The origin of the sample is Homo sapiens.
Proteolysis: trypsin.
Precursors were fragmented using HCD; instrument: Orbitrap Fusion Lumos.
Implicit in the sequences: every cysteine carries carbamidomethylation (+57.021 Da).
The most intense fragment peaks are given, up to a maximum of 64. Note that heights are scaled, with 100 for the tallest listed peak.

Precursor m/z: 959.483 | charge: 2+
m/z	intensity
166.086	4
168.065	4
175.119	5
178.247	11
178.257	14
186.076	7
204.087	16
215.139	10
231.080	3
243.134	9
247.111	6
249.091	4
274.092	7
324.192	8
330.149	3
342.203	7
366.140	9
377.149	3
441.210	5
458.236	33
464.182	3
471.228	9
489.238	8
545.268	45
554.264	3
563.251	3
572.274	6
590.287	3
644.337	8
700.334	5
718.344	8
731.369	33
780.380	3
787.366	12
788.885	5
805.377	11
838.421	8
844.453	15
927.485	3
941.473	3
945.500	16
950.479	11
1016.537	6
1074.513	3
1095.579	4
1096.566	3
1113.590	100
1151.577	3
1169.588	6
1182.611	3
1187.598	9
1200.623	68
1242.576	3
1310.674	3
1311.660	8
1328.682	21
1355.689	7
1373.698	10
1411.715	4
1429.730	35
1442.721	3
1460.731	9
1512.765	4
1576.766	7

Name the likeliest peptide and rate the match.
EIVM[+15.9949]TQSPATLSVSPGER (99%)

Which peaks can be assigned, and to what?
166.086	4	?
168.065	4	?
175.119	5	y1
178.247	11	?
178.257	14	?
186.076	7	?
204.087	16	?
215.139	10	a2
231.080	3	internal M[+15.9949]T-H2O
243.134	9	b2
247.111	6	internal VM[+15.9949]
249.091	4	internal M[+15.9949]T
274.092	7	?
324.192	8	b3-H2O
330.149	3	?
342.203	7	b3
366.140	9	?
377.149	3	internal M[+15.9949]TQ
441.210	5	y4-NH3
458.236	33	y4
464.182	3	internal M[+15.9949]TQS
471.228	9	b4-H2O
489.238	8	b4
545.268	45	y5
554.264	3	?
563.251	3	?
572.274	6	b5-H2O
590.287	3	b5
644.337	8	y6
700.334	5	b6-H2O
718.344	8	b6
731.369	33	y7
780.380	3	y15-NH3^2+
787.366	12	b7-H2O
788.885	5	y15^2+
805.377	11	b7
838.421	8	y16^2+
844.453	15	y8
927.485	3	y9-H2O
941.473	3	?
945.500	16	y9
950.479	11	prec-H2O^2+
1016.537	6	y10
1074.513	3	b10
1095.579	4	y11-H2O
1096.566	3	y11-NH3
1113.590	100	y11
1151.577	3	?
1169.588	6	b11-H2O
1182.611	3	y12-H2O
1187.598	9	b11
1200.623	68	y12
1242.576	3	?
1310.674	3	y13-H2O
1311.660	8	y13-NH3
1328.682	21	y13
1355.689	7	b13-H2O
1373.698	10	b13
1411.715	4	y14-H2O
1429.730	35	y14
1442.721	3	b14-H2O
1460.731	9	b14
1512.765	4	y15-CH4SO
1576.766	7	y15

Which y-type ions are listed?
y1, y4, y5, y6, y7, y8, y9, y10, y11, y12, y13, y14, y15 and y16.

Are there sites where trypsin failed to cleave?
No, none.